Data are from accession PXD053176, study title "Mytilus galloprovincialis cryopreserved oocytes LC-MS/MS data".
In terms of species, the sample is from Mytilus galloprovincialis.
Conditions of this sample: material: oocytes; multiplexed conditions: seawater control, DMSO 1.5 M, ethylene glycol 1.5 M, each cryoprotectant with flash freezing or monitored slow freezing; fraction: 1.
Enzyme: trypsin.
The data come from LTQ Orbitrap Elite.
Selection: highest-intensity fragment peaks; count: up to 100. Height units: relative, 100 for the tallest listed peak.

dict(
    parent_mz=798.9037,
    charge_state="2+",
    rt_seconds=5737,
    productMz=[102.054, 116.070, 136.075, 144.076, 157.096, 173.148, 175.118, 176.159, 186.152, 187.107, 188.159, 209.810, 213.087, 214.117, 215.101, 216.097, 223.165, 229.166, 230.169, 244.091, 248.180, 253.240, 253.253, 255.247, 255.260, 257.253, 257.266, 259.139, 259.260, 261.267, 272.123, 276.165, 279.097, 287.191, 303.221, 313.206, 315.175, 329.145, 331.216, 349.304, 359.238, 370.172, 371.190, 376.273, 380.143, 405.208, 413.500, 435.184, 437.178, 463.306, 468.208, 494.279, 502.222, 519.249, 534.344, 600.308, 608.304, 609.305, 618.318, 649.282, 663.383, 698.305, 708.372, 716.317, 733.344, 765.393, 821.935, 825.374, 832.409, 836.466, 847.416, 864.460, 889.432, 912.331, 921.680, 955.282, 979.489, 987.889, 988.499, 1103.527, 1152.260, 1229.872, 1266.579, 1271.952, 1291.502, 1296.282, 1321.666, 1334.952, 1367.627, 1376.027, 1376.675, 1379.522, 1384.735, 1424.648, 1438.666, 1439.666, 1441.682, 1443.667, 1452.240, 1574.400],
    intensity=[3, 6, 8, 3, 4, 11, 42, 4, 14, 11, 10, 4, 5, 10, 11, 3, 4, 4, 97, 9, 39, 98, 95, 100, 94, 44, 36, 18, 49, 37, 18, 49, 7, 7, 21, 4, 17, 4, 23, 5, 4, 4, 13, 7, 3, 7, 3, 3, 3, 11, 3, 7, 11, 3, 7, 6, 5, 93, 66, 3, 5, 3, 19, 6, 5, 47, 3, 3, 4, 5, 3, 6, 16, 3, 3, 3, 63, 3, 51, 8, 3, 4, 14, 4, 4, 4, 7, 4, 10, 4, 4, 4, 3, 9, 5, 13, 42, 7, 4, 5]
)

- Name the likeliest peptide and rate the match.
  1. (+229.16)-TYDVGVDVNETR: 99%

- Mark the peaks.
  230.169 [whole tag] | 609.305 [b3] | 618.318 [y5] | 979.489 [b7] | 988.499 [y9] | 276.165 [y2] | 765.393 [b5] | 175.118 [y1] | 331.216 [b1] | 303.221 [a1] | 708.372 [b4] | 272.123 [DVG internal] | 259.139 [y2-NH3] | 889.432 [y8] | 1266.579 [y11] | 371.190 [DVGV internal] | 502.222 [y4-NH3] | 1103.527 [y10] | 136.075 [imm. Y] | 494.279 [b2] | 405.208 [y3] | 600.308 [y5-H2O] | 864.460 [b6] | 716.317 [y6-NH3] | 836.466 [a6] | 733.344 [y6] | 329.145 [DVN internal] | 832.409 [y7] | 519.249 [y4] | 435.184 [YDVG internal] | 102.054 [imm. E]

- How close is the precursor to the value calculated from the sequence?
  Referenced to the computed m/z of 798.9070, the error is -4.1 ppm.

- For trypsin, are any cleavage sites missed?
  Zero.

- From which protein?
  Wolfamin (MGAL_10B060138, A0A8B6EXV9), residues 290 to 301.